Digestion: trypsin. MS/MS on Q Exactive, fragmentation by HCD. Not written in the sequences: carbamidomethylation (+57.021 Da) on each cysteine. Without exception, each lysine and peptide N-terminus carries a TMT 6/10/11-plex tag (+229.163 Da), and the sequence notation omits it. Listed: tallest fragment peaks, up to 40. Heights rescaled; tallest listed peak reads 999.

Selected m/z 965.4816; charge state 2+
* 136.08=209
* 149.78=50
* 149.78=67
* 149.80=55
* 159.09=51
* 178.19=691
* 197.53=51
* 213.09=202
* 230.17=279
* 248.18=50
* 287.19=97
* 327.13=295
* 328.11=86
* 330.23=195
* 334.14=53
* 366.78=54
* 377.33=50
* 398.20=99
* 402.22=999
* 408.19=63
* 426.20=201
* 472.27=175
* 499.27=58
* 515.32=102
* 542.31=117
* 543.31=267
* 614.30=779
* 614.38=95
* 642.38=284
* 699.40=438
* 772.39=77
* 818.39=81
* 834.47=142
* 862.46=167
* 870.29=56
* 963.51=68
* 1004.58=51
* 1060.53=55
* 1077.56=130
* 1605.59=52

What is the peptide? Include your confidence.
GANAVGYTNYPDNVVF (confidence 99%)

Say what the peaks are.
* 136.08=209 [immonium Y]
* 149.78=50 [?]
* 149.78=67 [?]
* 149.80=55 [?]
* 159.09=51 [?]
* 178.19=691 [?]
* 197.53=51 [?]
* 213.09=202 [?]
* 230.17=279 [intact tag]
* 248.18=50 [?]
* 287.19=97 [b(1)]
* 327.13=295 [PDN internal]
* 328.11=86 [?]
* 330.23=195 [a(2)]
* 334.14=53 [?]
* 366.78=54 [?]
* 377.33=50 [?]
* 398.20=99 [?]
* 402.22=999 [?]
* 408.19=63 [?]
* 426.20=201 [PDNV internal]
* 472.27=175 [b(3)]
* 499.27=58 [?]
* 515.32=102 [a(4)]
* 542.31=117 [?]
* 543.31=267 [b(4)]
* 614.30=779 [?]
* 614.38=95 [a(5)]
* 642.38=284 [b(5)]
* 699.40=438 [b(6)]
* 772.39=77 [?]
* 818.39=81 [?]
* 834.47=142 [a(7)]
* 862.46=167 [b(7)]
* 870.29=56 [?]
* 963.51=68 [b(8)]
* 1004.58=51 [?]
* 1060.53=55 [b(9)-NH3]
* 1077.56=130 [b(9)]
* 1605.59=52 [?]

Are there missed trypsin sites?
Zero missed sites.

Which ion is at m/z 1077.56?
The m/z 1077.56 peak is b(9), meaning the first 9 residues (GANAVGYTN), charge 1+.

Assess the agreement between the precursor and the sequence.
Calculated m/z: 965.4808; error: +0.8 ppm.

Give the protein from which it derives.
Pyruvate carboxylase, mitochondrial (PC, P11498), residues 645 to 660.